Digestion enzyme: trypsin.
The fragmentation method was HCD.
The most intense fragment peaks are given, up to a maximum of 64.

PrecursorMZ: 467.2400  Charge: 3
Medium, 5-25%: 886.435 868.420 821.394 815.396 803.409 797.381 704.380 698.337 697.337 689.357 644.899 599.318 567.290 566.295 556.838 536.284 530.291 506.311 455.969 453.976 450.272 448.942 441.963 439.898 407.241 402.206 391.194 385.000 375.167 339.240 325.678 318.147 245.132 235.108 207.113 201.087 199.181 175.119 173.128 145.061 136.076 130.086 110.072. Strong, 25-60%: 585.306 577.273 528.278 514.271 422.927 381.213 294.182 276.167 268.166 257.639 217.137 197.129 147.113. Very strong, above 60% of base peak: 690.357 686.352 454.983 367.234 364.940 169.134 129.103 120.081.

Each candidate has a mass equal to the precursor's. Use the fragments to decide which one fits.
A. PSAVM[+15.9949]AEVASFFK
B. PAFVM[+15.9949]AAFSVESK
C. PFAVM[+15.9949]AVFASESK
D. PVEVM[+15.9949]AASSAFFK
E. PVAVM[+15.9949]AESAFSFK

Option E, PVAVM[+15.9949]AESAFSFK. How many b and y ions match? 4 for A, 1 for B, 2 for C, 5 for D and 13 for E.

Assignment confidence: 0.90
Peak annotations: 120.081 [imm F]; 129.103 [y1-H2O]; 130.086 [y1-NH3]; 147.113 [y1]; 169.134 [a2]; 197.129 [b2]; 268.166 [b3]; 294.182 [y2]; 318.147 [int AVM[+15.9949]]; 339.240 [a4]; 367.234 [b4]; 381.213 [y3]; 450.272 [b5-CH4SO]; 514.271 [b5]; 528.278 [y4]; 567.290 [b6-H2O]; 585.306 [b6]; 599.318 [y5]; 686.352 [y6]; 797.381 [y7-H2O]; 815.396 [y7]; 868.420 [y8-H2O]; 886.435 [y8]